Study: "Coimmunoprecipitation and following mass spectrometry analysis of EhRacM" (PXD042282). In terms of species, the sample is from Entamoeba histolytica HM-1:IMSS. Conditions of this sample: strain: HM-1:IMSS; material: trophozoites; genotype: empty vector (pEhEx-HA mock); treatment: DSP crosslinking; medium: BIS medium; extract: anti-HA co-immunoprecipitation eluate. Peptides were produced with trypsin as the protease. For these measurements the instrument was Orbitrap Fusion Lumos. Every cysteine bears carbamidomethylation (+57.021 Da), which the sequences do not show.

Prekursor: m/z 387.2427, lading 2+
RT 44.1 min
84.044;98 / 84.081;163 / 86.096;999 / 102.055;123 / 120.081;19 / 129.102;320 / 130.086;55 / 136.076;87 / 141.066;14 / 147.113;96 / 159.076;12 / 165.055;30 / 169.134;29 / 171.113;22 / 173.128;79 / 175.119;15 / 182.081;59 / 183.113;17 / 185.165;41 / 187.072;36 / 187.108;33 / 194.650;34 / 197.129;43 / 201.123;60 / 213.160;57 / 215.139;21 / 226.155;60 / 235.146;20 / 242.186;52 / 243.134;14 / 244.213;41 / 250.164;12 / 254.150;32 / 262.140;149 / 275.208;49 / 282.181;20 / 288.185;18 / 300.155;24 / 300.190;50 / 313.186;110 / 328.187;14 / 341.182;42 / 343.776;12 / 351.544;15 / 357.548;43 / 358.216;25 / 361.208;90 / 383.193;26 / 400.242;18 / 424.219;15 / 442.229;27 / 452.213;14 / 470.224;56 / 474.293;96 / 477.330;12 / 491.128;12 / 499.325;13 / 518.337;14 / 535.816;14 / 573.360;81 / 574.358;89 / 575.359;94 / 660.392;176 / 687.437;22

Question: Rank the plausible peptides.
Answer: LSVLVDK, very high, 99%

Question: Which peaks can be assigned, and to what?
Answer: 147.113 = y1 | 262.140 = y2 | 361.208 = y3 | 474.293 = y4 | 573.360 = y5 | 660.392 = y6 | 201.123 = b2 | 300.190 = b3 | 129.102 = y1-H2O | 130.086 = y1-NH3 | 183.113 = b2-H2O | 282.181 = b3-H2O | 173.128 = a2 | 185.165 = internal VL-CO | 187.108 = internal SV | 213.160 = internal VL | 328.187 = internal LVD | 84.081 = Imm-K-NH3 | 86.096 = Imm-L/I

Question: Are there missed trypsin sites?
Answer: No missed cleavages.

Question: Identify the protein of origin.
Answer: Cortexillin, putative (EHI_104560, B1N341), residues 126 to 132; number of other genes with the same peptide: 1.